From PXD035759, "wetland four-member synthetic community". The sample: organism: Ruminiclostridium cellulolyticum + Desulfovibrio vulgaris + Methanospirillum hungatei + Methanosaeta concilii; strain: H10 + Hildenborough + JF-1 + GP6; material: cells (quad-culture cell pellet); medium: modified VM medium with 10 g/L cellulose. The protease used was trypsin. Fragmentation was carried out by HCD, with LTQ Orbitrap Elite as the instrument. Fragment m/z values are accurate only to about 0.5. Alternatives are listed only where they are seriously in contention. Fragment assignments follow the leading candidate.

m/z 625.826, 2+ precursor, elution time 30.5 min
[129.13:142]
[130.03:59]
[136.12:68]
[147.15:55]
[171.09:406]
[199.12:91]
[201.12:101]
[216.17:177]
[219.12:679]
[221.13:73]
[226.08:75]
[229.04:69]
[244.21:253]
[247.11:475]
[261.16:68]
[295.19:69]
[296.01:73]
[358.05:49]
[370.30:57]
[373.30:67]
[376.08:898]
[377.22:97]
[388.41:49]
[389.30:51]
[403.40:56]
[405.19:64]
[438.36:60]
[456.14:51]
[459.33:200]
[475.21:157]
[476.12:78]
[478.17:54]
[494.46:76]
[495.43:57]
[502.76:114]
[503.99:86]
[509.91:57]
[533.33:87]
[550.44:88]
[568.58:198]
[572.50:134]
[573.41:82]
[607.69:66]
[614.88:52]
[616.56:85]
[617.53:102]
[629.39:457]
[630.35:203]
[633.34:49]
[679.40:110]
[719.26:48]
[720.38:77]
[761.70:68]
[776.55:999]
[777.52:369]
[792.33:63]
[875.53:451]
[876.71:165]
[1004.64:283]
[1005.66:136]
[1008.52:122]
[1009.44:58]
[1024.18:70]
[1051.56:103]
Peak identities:
y1+ +K: 147.15
y2+ +P: 244.21
y4+ +SK: 459.33
y5+ +I: 572.50
y6+ +G: 629.39
y7+ +F: 776.55
y8+ +V: 875.53
y8++: 438.36
y9+ +E: 1004.64
y9++: 502.76
y10++ +M: 568.58
b2+ +DM: 247.11
b3+ +E: 376.08
b4+ +V: 475.21
b6+ +FG: 679.40
b7+ +I: 792.33
y1-H2O+: 129.13
b2-H2O+: 229.04
b3-H2O+: 358.05
a2+: 219.12
b3+ isotope: 377.22
y6+ isotope: 630.35
y7+ isotope: 777.52
y8+ isotope: 876.71
y9+ isotope: 1005.66
Rank 1: DMEVFGISKPK
P(correct): 99%
Close rivals: none
Share of listed intensity explained: 68%
From protein: ATP-grasp domain-containing protein (Ccel_3257, B8I0Z0)
Protein positions: 72-82
Protein's organism: Ruminiclostridium cellulolyticum
Neutral mass: 1249.637 Da